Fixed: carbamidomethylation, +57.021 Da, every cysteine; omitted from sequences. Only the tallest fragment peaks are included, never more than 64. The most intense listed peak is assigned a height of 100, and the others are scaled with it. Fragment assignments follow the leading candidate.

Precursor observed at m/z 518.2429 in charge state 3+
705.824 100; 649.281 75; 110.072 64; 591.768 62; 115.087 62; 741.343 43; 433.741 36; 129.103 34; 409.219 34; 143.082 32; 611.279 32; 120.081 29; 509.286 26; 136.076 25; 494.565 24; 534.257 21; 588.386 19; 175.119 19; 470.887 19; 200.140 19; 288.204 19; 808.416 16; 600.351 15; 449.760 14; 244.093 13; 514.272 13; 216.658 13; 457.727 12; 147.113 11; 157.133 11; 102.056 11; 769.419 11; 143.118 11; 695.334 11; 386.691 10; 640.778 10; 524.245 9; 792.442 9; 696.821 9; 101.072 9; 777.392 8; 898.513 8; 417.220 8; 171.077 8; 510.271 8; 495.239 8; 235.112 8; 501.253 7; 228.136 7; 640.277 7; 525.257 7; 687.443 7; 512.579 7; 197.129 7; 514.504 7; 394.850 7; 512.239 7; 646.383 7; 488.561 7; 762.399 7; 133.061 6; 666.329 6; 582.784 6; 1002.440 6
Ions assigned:
m/z 175.119: y1
m/z 409.219: y3
m/z 524.245: y4
m/z 611.279: y5
m/z 534.257: y8^2+
m/z 591.768: y9^2+
m/z 649.281: y10^2+
m/z 705.824: y11^2+
m/z 470.887: y11^3+
m/z 741.343: y12^2+
m/z 494.565: y12^3+
m/z 143.082: b2
m/z 640.277: y10-18^2+
m/z 696.821: y11-18^2+
m/z 115.087: a2
m/z 512.239: precursor-18^3+
m/z 110.072: H immonium
m/z 120.081: F immonium
m/z 136.076: Y immonium
m/z 512.579: precursor-18^3+ isotope
m/z 640.778: y10-18^2+ isotope
Best candidate: AALDDRYHSDFSR
Confidence: 99%
Other possibilities: n/a
Formula: C66H97N21O23
Theoretical neutral mass: 1551.7066 Da
Precursor error: +0.2 ppm
Share of listed intensity explained: 58%
Cleavages seen: 9 of 12
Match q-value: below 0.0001
Protein's organism: Mus musculus
Precursor neutral mass: 1551.707 Da
Residues the ladder does not order: R6-H8, F11-S12

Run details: Sampled organism(s): Mus musculus. enzyme=trypsin. These are HCD spectra acquired on Q Exactive HF-X.